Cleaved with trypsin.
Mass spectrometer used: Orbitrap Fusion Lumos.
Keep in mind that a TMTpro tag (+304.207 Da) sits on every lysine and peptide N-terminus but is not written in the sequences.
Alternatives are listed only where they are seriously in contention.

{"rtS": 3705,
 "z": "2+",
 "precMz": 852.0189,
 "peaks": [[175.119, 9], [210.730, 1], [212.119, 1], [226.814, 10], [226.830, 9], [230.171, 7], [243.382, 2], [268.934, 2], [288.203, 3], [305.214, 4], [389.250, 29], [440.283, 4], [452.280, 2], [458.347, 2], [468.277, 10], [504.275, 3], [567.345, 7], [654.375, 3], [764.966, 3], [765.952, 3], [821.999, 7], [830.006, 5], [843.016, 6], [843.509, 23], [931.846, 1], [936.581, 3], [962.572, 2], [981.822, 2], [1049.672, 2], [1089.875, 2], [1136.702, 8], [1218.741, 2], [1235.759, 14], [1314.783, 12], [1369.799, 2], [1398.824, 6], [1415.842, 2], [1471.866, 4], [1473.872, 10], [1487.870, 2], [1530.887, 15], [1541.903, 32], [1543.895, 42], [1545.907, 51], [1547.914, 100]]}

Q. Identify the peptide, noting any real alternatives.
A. {"YVSLKDTIR": "confident"}

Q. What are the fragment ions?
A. {"y1": 175.119, "y2": 288.203, "cleaved tag": 305.214, "y3": 389.250, "a1": 440.283, "b1": 468.277, "y4": 504.275, "b2": 567.345, "b3": 654.375, "b8²⁺": 764.966, "precursor-H2O²⁺": 843.016, "precursor-NH3²⁺": 843.509, "y5": 936.581, "y6": 1049.672, "y7": 1136.702, "y8-NH3": 1218.741, "y8": 1235.759, "b6": 1314.783, "b7-NH3": 1398.824, "b7": 1415.842}